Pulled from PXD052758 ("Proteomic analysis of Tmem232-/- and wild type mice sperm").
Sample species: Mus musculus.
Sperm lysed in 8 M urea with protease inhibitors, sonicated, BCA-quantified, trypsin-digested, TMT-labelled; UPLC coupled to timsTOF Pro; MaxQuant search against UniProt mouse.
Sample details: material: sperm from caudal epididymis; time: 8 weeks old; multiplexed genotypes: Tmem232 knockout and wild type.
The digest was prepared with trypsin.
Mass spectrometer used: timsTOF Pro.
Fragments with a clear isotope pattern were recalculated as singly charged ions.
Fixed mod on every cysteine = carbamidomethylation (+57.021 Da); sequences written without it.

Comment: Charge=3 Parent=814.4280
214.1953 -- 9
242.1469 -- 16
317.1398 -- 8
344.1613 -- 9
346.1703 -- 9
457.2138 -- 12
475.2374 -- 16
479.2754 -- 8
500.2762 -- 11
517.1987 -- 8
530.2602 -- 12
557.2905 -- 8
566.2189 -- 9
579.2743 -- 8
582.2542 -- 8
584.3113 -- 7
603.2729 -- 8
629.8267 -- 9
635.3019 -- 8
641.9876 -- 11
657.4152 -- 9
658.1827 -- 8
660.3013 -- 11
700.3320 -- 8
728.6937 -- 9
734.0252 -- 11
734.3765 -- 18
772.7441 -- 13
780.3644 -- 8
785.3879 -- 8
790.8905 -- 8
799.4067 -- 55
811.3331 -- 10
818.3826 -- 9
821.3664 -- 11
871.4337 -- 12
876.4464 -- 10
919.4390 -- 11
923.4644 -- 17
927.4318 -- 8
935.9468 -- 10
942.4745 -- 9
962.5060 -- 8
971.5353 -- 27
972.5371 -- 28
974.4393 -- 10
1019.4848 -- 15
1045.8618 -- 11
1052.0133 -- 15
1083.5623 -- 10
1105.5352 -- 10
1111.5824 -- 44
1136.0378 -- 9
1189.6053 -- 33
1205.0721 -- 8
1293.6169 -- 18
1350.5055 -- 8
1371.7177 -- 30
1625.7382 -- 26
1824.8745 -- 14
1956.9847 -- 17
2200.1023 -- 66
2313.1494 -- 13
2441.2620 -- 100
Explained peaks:
1111.58	y10
629.83	y11++ +F
1371.72	y12 +I
799.41	y14++ +PE
1052.01	y18++
2200.10	y19 +P
2313.15	y20 +L
923.46	y8-H2O
790.89	y14-NH3++
919.44	y16-NH3++
214.20	a2
2441.26	parent
603.27	int. PFTQE
Call: KLPFTQEPEIFGLHENVDISK
Estimated confidence: 90%
Mods: none | Calculated mass: 2440.2638 Da | Error: -0.7 ppm | Matched intensity: 39% | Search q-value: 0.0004 | Observed mass: 2440.262 Da